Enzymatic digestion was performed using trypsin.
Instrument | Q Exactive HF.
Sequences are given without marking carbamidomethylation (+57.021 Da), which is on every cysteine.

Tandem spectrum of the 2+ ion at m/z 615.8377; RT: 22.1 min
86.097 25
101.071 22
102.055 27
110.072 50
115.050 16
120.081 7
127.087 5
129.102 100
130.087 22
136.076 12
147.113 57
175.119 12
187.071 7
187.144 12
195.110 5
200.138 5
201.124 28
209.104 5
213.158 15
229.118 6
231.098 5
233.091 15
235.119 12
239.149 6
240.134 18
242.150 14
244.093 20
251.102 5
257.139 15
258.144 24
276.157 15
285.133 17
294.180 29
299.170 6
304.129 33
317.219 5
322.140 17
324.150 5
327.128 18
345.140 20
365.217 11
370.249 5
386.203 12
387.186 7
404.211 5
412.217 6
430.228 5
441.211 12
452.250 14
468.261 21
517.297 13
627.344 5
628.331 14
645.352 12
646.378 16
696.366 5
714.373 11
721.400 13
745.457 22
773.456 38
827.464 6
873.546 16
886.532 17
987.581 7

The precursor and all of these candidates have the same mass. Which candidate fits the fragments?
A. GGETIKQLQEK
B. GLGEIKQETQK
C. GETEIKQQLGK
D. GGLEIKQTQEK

Option A, GGETIKQLQEK. Looking at matched b and y ions, we get 13 for A, 1 for B, 3 for C and 5 for D.

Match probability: 0.99
Assignments: 129.102 (y(1)-H2O), 147.113 (y(1)), 773.456 (y(6)), 102.055 (immonium E), 86.097 (immonium L/I), 258.144 (y(2)-H2O), 101.071 (immonium Q), 130.087 (y(1)-NH3), 345.140 (b(4)), 244.093 (b(3)), 327.128 (b(4)-H2O), 886.532 (y(7)), 115.050 (b(2)), 276.157 (y(2)), 628.331 (y(5)-NH3), 517.297 (y(4)), 645.352 (y(5)), 386.203 (y(3)-H2O), 714.373 (b(7)), 987.581 (y(8)), 387.186 (y(3)-NH3), 827.464 (b(8)), 627.344 (y(5)-H2O), 696.366 (b(7)-H2O), 404.211 (y(3))